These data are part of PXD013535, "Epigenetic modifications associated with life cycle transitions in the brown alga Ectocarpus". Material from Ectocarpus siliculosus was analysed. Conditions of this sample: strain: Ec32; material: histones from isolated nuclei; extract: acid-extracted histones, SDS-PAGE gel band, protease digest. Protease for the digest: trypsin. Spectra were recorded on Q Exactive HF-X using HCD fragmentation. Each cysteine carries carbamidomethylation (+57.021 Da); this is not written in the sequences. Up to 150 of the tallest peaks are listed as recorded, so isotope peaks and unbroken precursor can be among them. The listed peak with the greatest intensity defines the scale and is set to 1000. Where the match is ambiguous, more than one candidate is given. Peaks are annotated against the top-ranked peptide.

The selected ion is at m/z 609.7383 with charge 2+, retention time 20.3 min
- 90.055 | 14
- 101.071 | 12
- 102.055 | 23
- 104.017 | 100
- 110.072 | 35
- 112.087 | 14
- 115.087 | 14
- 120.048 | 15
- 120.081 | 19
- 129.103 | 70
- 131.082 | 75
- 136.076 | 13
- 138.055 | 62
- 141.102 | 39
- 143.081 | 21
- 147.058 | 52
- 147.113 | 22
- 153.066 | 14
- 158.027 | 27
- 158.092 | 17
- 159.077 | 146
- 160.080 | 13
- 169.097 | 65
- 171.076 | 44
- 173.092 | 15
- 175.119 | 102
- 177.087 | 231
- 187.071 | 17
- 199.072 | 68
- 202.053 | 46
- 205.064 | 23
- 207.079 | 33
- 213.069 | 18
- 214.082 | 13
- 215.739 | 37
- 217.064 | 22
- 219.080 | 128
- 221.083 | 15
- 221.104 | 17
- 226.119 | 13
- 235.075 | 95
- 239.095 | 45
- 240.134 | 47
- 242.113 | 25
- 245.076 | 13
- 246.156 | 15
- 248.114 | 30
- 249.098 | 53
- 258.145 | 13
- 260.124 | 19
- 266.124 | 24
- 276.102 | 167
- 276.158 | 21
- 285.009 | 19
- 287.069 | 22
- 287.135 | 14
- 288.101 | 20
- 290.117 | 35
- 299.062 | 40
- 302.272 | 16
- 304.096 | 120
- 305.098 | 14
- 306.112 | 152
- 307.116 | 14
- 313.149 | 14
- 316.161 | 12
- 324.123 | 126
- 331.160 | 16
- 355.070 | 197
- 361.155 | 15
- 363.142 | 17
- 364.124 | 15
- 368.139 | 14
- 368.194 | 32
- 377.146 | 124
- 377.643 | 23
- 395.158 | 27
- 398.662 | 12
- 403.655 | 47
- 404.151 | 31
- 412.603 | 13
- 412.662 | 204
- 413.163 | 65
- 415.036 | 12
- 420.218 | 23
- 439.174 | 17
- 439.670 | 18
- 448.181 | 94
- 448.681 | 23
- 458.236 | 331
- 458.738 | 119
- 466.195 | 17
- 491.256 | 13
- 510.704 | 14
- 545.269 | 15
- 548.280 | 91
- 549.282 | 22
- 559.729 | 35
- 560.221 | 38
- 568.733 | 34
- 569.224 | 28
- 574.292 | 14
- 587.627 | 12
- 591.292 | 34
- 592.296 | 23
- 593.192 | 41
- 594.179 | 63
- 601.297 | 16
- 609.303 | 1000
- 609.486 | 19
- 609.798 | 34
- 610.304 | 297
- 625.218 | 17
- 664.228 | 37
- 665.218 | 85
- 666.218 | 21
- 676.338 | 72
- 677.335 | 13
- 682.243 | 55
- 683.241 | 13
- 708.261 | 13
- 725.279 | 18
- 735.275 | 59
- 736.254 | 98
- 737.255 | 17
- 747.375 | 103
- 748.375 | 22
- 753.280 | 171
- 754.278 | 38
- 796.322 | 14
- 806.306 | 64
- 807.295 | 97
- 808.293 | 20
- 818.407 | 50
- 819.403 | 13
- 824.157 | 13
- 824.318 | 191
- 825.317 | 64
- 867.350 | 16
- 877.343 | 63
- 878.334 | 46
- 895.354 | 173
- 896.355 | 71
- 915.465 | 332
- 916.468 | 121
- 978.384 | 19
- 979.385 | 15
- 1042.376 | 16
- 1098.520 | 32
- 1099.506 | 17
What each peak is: y1 +A 90.055, y2 +S 177.087, y3 +M[Oxidation] 324.123, y4 +A 395.158, y5 +A 466.195, b2 +QH 266.124, b6 682.243, b7 +A 753.280, b7^2 377.146, b8 +A 824.318, b8^2 412.662, b9 +A 895.354, b9^2 448.181, y2-18 159.077, y3-64 260.124, y3-18 306.112, y4-64 331.160, b2-18 248.114, b2-17 249.098, b3-18 363.142, b3-17 364.124, b5-18 593.192, b5-17 594.179, b6-18 664.228, b6-17 665.218, b7-18 735.275, b7-17 736.254, b7-18^2 368.139, b8-18 806.306, b8-17 807.295, b8-18^2 403.655, b8-17^2 404.151, b9-18 877.343, b9-17 878.334, b9-18^2 439.174, b9-17^2 439.670, a1 101.071, a8 796.322, int AA-28 115.087, int AA 143.081, int DA 187.071, int M[Oxidation]S-28 207.079, int M[Oxidation]S-18 217.064, int AM[Oxidation] 219.080, int M[Oxidation]S 235.075, int AAM[Oxidation] 290.117, int AAAM[Oxidation] 361.155, imm H 110.072, y2-18 13C 160.080, y3-18 13C 307.116, b8^2 13C 413.163, b9^2 13C 448.681, b6-17 13C 666.218, b6 13C 683.241, b7-17 13C 737.255, b7 13C 754.278, b8-17 13C 808.293, b8 13C 825.317, b9 13C 896.355
Rank 1: QHDDDAAAAM[Oxidation]SA (0.99)
Modified residues: oxidation on M10; Mass error: +0.1 ppm; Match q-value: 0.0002; Source protein: Uncharacterized protein (Esi_0064_0112, D8LRE0); Residues: 160-171; Measured neutral mass: 1217.462 Da; Order taken from the database: Q1-H2, D3-A6